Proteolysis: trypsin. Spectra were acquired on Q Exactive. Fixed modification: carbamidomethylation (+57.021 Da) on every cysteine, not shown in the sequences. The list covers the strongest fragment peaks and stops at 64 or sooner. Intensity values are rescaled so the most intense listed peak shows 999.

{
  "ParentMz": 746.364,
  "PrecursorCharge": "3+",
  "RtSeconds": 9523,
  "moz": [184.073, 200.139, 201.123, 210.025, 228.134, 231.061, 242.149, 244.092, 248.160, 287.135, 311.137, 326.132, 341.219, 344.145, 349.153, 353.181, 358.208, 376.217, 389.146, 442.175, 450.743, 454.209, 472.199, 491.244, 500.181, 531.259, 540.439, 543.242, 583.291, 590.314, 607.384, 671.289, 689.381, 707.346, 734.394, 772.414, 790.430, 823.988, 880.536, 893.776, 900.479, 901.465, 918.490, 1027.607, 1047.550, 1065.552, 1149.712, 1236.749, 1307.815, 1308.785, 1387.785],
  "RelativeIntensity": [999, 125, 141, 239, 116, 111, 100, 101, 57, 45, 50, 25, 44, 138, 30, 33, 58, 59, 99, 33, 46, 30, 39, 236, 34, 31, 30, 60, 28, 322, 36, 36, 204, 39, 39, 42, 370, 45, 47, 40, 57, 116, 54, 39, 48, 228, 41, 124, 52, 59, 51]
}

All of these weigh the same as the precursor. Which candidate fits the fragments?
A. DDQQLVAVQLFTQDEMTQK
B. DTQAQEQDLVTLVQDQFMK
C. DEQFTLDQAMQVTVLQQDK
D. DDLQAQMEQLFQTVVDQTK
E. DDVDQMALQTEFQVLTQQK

D.

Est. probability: 0.99
Fragment assignments:
TV internal 201.123
b2 231.061
LQ internal 242.149
DQ internal 244.092
y2 248.160
b3-H2O 326.132
b3 344.145
y3-H2O 358.208
y3 376.217
QME internal 389.146
y8-H2O(2+) 450.743
b4 472.199
y4 491.244
b5 543.242
y5 590.314
y6 689.381
y7-H2O 772.414
y7 790.430
y8-H2O 900.479
y8-NH3 901.465
y8 918.490
y9-H2O 1047.550
y9 1065.552